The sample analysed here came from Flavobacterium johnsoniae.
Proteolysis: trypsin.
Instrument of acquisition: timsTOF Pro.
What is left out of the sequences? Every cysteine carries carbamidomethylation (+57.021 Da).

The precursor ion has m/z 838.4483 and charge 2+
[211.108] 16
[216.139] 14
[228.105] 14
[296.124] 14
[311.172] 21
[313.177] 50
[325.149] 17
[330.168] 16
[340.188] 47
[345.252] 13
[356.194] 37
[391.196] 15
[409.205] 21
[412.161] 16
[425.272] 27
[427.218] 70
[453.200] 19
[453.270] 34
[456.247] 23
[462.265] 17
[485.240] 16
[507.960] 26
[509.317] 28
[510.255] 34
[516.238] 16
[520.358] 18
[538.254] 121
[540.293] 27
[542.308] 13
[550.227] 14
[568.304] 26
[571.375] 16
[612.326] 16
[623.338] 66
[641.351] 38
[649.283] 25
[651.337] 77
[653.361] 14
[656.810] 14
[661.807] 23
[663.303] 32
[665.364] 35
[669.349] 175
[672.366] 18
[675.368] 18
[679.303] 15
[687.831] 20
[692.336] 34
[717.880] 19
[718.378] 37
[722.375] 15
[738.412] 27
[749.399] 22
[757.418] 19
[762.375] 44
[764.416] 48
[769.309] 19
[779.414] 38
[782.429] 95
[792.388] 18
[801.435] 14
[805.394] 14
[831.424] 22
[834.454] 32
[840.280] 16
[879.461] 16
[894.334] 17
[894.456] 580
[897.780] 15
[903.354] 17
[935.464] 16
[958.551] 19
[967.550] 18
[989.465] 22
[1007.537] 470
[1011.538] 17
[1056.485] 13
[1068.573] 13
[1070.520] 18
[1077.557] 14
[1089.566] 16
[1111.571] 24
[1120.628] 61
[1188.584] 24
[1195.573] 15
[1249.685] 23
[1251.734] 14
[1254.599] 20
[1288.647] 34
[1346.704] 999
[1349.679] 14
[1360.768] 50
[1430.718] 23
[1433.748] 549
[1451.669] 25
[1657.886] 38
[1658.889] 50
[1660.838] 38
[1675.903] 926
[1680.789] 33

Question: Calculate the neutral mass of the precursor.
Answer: 1674.882 Da. Working: subtract the proton mass 1.00728 from the m/z, then multiply by 2.

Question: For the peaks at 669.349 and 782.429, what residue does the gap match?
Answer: Gap: 113.080 | Match: leucine or isoleucine (L/I) | Residue mass: 113.084

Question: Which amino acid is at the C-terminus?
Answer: Lysine (K).

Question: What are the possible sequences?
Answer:
#1 EISPEIIN[Deamidated]GVDYVVK, probability 0.95

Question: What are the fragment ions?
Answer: y3 (345.252) | y5 (623.338) | y8 (894.456) | y9 (1007.537) | y10 (1120.628) | y11 (1249.685) | y12 (1346.704) | y13 (1433.748) | b3 (330.168) | b4 (427.218) | b6 (669.349) | b7 (782.429) | b13 (1430.718) | b4-H2O (409.205) | b5-H2O (538.254) | b6-H2O (651.337) | b7-H2O (764.416) | b8-H2O (879.461) | a6 (641.351) | internal PEI (340.188) | internal PEII (453.270)

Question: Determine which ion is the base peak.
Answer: m/z 1346.704 is due to y12, that is, the last 12 residues (PEIINGVDYVVK), charge 1+.

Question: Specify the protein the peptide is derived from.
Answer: L-threonylcarbamoyladenylate synthase (SAMN05444388_105257, A0A1M5P792), residues 148 to 162.

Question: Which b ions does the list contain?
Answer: b3, b4, b6, b7 and b13.

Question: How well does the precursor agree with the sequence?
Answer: Error +6.2 ppm vs. calculated m/z 838.4431.